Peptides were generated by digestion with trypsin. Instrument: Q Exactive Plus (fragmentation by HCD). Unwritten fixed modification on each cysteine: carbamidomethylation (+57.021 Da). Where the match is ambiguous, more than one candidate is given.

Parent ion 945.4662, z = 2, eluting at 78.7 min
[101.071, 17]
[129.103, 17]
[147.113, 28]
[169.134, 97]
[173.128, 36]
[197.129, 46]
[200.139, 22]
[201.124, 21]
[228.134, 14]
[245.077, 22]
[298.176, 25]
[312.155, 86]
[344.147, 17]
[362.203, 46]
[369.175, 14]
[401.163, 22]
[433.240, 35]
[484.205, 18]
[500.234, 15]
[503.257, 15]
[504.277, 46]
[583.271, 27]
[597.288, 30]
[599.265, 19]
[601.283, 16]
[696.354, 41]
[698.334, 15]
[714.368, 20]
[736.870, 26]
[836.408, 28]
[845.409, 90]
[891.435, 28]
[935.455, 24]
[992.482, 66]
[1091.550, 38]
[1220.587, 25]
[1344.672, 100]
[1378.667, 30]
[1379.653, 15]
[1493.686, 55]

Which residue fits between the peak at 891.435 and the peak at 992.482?
The difference is 101.047, which corresponds to threonine (T), residue mass 101.048.

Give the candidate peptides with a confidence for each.
SLPVDGTEVTCQVAASQK (near certain, 99%)

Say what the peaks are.
101.071 imm. Q, 129.103 y1-H2O, 147.113 y1, 169.134 internal-PV-CO, 173.128 a2, 197.129 internal-PV, 200.139 internal-QV-CO, 201.124 b2, 228.134 internal-QV, 298.176 b3, 312.155 internal-PVD, 362.203 y3, 369.175 internal-PVDG, 433.240 y4, 504.277 y5, 599.265 internal-PVDGTE, 836.408 y16-H2O^2, 845.409 y16^2, 891.435 y8, 992.482 y9, 1091.550 y10, 1220.587 y11, 1378.667 y13, 1493.686 y14